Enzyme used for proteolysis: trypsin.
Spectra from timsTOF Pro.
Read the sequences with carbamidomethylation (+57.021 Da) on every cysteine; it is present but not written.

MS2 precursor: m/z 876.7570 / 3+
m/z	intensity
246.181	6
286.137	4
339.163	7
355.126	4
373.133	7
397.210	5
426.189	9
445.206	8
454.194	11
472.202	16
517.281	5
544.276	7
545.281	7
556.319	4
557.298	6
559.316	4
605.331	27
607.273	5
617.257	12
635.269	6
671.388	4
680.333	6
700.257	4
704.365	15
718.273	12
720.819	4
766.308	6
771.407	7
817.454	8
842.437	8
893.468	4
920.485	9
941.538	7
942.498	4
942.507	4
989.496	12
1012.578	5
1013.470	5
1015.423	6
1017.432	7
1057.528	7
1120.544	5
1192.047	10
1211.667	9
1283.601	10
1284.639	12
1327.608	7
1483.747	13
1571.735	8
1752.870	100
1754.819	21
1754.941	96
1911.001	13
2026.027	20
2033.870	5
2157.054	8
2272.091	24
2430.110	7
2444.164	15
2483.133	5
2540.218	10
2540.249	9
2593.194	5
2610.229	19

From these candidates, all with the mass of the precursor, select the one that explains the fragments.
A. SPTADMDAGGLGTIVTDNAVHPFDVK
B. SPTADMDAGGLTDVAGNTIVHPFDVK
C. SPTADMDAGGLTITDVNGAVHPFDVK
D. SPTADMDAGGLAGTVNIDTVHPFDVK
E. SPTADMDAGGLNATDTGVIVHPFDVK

SPTADMDAGGLAGTVNIDTVHPFDVK, candidate D. Ion matches (b and y): 12 for A, 12 for B, 12 for C, 17 for D and 13 for E.

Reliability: high, 99%
Peak labels:
605.33 y_5
2272.09 y_22
2026.03 y_20
472.20 b_5
2444.16 y_24
1911.00 y_19
1284.64 y_11
718.27 b_7
454.19 b_5-H2O
1192.05 b_24(2+)
920.49 y_18(2+)
2157.05 y_21
1571.74 b_17
1057.53 y_9
339.16 b_4-H2O
771.41 y_14(2+)
246.18 y_2
700.26 b_7-H2O
942.51 y_8
286.14 b_3